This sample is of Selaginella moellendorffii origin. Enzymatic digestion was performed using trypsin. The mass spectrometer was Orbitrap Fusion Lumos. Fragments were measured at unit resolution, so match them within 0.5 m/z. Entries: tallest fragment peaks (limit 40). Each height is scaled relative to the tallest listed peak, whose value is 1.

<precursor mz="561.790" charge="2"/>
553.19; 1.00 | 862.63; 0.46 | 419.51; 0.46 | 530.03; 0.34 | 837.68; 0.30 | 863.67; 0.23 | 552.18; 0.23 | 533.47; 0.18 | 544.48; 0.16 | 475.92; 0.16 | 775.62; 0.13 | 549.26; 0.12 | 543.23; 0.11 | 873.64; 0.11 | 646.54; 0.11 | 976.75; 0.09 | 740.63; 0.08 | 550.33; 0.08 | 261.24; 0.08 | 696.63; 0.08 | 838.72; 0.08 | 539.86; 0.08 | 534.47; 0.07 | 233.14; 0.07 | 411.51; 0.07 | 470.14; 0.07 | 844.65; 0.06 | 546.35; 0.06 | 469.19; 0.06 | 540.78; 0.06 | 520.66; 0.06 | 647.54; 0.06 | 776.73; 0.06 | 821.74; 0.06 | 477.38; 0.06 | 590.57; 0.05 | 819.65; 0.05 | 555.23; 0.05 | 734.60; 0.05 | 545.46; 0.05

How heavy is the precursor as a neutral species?
1121.565 Da, i.e. (m/z − 1.00728) × 2.

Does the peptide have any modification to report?
Yes, namely oxidation on M1.

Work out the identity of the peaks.
y5: 533.47
y6: 646.54
y7: 775.62
y8: 862.63
b2: 261.24
b4: 477.38
b5: 590.57
b9: 976.75
y8-H2O: 844.65
a2: 233.14
a8: 819.65
parent-H2O++: 553.19
y5 iso1: 534.47
y7 iso1: 776.73
y8 iso1: 863.67

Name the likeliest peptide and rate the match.
M[Oxidation]LSEIGTVEK
Match probability: 0.99

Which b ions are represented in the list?
b2, b4, b5 and b9.

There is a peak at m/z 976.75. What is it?
m/z 976.75 is assigned as b9, that is, the first 9 residues (MLSEIGTVE), charge 1+.